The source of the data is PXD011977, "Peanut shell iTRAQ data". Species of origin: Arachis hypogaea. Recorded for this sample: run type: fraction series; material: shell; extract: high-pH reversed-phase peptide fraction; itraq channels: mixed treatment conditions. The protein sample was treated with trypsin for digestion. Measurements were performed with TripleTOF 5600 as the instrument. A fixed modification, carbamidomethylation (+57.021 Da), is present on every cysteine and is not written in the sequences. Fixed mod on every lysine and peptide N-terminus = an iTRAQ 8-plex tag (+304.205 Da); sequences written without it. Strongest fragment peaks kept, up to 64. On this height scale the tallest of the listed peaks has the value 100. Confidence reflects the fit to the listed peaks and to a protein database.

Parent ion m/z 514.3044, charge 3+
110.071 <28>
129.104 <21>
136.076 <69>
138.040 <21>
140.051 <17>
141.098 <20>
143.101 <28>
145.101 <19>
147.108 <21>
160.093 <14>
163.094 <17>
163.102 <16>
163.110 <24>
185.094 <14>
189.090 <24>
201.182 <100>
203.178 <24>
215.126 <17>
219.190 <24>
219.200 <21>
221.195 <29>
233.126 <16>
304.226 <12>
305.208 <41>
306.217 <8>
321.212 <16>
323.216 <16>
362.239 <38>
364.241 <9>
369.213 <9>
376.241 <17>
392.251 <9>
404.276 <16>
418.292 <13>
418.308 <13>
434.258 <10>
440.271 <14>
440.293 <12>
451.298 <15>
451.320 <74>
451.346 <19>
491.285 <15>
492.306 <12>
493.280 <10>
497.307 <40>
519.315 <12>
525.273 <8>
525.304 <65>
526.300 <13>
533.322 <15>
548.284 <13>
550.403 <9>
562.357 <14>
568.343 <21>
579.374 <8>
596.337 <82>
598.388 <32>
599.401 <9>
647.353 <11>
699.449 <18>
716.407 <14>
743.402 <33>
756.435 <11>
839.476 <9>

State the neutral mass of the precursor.
Computed: 1539.891 Da. Method: (m/z − 1.00728) × 3.

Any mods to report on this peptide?
The answer is no.

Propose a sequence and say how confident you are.
GYAFVTFK
Conf.: 0.98
Alternative assignments: -

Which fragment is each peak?
136.076 Imm-Y; 362.239 b1; 451.320 y1; 497.307 a2; 525.304 b2; 568.343 a3; 596.337 b3; 598.388 y2; 743.402 b4

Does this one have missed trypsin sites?
Count: 0.

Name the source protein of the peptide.
RRM domain-containing protein (Ahy_B06g083302, A0A444YPK0), residues 154 to 161; number of other genes with the same peptide: 1.

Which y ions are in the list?
y1 and y2.